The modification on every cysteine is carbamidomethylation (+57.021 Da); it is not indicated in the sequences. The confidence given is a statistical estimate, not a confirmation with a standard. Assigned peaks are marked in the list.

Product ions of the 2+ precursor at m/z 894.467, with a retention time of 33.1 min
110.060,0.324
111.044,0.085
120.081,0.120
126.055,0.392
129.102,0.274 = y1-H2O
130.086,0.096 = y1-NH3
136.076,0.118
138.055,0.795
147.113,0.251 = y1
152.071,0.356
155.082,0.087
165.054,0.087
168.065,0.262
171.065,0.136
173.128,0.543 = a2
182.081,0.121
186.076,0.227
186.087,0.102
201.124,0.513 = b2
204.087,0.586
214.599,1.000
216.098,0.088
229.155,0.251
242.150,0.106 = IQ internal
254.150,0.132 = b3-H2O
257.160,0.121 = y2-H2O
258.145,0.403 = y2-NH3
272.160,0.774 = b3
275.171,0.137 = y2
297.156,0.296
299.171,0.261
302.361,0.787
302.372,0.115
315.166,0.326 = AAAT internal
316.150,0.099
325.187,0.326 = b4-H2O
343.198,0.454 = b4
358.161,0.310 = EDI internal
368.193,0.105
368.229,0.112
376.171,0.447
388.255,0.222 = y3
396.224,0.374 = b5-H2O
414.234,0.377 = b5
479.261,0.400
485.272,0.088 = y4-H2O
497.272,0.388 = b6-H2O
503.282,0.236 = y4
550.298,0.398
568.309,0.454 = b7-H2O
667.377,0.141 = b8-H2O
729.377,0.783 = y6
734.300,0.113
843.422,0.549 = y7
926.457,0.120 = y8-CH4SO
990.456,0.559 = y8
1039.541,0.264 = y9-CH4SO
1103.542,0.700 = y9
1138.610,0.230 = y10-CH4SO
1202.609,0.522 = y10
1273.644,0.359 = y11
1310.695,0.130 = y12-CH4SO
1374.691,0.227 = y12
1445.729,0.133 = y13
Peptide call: SIAAATAVLM[+15.9949]NPEDIQK [99%]
Chemical formula: C76H130N20O27S
Monoisotopic mass: 1786.9135 Da
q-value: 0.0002
Precursor neutral mass: 1786.919 Da
Residues the ladder does not order: S1-I2, P12-E13

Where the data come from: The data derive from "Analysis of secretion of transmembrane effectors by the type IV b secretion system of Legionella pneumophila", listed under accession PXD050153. Sampled organism(s): Legionella pneumophila. Proteolysis was carried out with trypsin. MS2 spectra: HCD, acquired on Q Exactive.